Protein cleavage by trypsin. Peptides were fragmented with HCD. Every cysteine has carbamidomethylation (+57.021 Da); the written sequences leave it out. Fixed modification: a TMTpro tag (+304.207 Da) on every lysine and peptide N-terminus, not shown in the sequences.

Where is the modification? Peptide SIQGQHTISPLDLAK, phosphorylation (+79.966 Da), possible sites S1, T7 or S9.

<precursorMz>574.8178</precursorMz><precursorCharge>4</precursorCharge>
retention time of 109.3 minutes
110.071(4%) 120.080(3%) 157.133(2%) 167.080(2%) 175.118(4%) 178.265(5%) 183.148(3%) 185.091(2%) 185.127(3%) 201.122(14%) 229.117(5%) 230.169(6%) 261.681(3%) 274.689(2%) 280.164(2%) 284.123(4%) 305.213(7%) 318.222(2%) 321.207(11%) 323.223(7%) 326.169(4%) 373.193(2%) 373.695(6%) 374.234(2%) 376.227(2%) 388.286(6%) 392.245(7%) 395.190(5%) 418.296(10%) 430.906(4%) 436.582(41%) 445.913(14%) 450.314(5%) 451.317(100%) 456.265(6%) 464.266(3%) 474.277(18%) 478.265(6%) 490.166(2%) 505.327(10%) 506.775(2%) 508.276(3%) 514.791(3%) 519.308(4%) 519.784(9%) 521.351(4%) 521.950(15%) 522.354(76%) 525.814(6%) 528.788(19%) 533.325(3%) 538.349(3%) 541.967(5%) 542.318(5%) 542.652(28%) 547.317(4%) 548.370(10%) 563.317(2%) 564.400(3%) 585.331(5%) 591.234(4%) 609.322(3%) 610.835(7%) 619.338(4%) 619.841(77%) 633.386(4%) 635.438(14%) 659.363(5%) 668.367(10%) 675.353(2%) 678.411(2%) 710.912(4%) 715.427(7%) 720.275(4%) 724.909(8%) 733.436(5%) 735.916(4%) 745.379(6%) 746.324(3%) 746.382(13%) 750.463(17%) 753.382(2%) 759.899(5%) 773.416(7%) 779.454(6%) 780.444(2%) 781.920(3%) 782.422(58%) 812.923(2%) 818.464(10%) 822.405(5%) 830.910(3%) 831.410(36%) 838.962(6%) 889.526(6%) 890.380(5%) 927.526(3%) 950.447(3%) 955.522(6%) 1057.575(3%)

Position of the modification: S9. Written out: SIQGQHTIS(ph)PLDLAK. What is seen for b7(2+) at 528.788 and b8(2+) at 585.331 fits S9 and does not fit T7. A modification at S9 accounts for b1 at 392.245, b7(2+) at 528.788 and b5 at 818.464, whereas one at S1 does not.

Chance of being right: 98%
Annotation: 451.32 -> y1, 522.35 -> y2, 261.68 -> y2(2+), 635.44 -> y3, 318.22 -> y3(2+), 750.46 -> y4, 392.25 -> b1, 505.33 -> b2, 633.39 -> b3, 818.46 -> b5, 955.52 -> b6, 478.27 -> b6(2+), 528.79 -> b7(2+), 585.33 -> b8(2+), 831.41 -> b12(2+), 733.44 -> y4-17, 519.78 -> b7-18(2+), 619.84 -> b9-98(2+), 668.37 -> b10-98(2+), 724.91 -> b11-98(2+), 782.42 -> b12-98(2+), 822.41 -> b12-18(2+), 838.96 -> b13-98(2+), 927.53 -> a6, 157.13 -> internal-LA-28, 185.13 -> internal-LA, 201.12 -> internal-LD-28, 229.12 -> internal-LD, 326.17 -> internal-PLD, 110.07 -> imm. H, 305.21 -> tag ion